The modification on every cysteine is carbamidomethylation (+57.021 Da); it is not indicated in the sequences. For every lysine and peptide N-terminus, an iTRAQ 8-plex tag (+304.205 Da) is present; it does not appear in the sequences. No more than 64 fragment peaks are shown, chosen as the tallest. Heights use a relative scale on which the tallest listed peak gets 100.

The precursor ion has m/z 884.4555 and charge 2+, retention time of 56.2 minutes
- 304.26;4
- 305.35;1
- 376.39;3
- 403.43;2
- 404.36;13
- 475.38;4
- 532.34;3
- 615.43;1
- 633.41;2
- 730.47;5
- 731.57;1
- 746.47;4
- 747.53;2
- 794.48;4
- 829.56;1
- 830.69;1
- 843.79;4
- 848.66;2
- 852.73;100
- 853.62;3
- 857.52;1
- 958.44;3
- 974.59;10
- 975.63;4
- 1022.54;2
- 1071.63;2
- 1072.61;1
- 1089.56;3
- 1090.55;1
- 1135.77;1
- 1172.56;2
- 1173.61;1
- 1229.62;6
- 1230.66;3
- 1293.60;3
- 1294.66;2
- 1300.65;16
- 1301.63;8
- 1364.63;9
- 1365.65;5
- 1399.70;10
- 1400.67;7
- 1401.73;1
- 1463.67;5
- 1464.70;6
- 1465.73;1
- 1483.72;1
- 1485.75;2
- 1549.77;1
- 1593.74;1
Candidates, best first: {"VAGM(+15.99)DVELTVEER": "98%"}
PTMs: oxidation on M4; Formula: C67[13C]7H126N19[15N]O27S; Calculated monoisotopic mass: 1766.9027 Da; Mass error: -3.5 ppm; From protein: 14-3-3 protein epsilon (Ywhae, P62260); Precursor neutral mass: 1766.896 Da
Peaks accounted for: 404.36 b1 | 974.59 y8 | 1364.63 y12 | 1464.70 b11 | 1365.65 y12 13C | 746.47 y6 | 794.48 b5 | 475.38 b2 | 304.26 y2 | 975.63 y8 13C | 1293.60 y11 | 1089.56 y9 | 376.39 a1 | 633.41 y5 | 1022.54 b7 | 1294.66 y11 13C | 1071.63 y9-H2O | 747.53 y6 13C | 1090.55 y9 13C | 1465.73 b11 13C | 857.52 y7-H2O

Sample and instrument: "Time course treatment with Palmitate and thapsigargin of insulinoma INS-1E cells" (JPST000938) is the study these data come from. Sample source (organism): Rattus rattus. Sample details: material: INS-1E insulinoma cells; strain: INS-1E. Enzyme: trypsin. Data were collected with CID fragmentation on LTQ Orbitrap Velos. Fragment m/z values are accurate only to about 0.5.